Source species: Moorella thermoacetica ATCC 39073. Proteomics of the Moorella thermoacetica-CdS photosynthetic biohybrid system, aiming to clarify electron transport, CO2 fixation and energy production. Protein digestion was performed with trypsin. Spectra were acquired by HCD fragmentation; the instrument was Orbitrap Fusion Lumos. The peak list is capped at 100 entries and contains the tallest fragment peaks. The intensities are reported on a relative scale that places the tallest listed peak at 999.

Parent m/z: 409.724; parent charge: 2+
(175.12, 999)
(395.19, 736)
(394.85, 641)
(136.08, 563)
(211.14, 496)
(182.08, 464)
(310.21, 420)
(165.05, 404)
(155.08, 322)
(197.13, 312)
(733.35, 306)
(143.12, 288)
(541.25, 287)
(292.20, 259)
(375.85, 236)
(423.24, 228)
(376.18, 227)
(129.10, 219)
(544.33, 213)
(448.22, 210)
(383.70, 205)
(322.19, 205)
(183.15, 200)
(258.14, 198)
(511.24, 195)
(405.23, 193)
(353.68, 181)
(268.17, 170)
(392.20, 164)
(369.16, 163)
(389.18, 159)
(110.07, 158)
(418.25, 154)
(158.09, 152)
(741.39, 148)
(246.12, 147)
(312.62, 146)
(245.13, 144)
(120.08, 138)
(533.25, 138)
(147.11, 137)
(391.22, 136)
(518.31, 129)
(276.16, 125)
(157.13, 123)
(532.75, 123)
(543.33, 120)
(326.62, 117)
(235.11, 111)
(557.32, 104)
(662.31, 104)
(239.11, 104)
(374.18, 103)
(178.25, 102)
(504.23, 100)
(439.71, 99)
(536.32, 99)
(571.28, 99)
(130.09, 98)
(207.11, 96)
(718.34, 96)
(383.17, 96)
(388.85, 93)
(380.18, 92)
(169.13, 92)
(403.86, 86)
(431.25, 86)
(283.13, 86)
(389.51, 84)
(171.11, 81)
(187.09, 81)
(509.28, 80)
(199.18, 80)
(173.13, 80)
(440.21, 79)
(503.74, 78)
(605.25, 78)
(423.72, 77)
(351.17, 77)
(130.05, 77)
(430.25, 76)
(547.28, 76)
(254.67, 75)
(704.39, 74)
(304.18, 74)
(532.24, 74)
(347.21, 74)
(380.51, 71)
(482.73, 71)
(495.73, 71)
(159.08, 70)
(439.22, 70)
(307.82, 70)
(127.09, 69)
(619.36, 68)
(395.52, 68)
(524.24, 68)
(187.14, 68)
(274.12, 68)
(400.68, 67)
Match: no peptide assigned